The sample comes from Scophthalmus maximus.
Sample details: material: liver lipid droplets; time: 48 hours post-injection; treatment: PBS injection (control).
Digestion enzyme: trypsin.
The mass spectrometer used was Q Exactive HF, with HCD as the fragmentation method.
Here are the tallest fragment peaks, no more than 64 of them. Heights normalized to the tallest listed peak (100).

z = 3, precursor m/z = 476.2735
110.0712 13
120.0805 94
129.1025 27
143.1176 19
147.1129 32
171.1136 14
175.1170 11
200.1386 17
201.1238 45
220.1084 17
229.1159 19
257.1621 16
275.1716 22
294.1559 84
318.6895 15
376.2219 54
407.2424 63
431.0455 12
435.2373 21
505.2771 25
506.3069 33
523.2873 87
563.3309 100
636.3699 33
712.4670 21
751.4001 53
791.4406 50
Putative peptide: (cam)-VHLVGIDIFTQK (weak); alternatively VH(cam)LVGIDIFTQK (very weak)
Positional isomers that this scan does not fully resolve.
Measured neutral mass: 1425.799 Da
Ion assignments (first sequence): 110.07 is H immonium | 120.08 is F immonium | 129.10 is a1 | 143.12 is internal GI-CO | 147.11 is y1 | 171.11 is internal GI | 257.16 is y2-H2O | 275.17 is y2 | 294.16 is b2 | 318.69 is y5^2 | 376.22 is y3 | 407.24 is b3 | 505.28 is y4-H2O | 506.31 is b4 | 523.29 is y4 | 563.33 is b5 | 636.37 is y5 | 751.40 is y6 | 791.44 is b7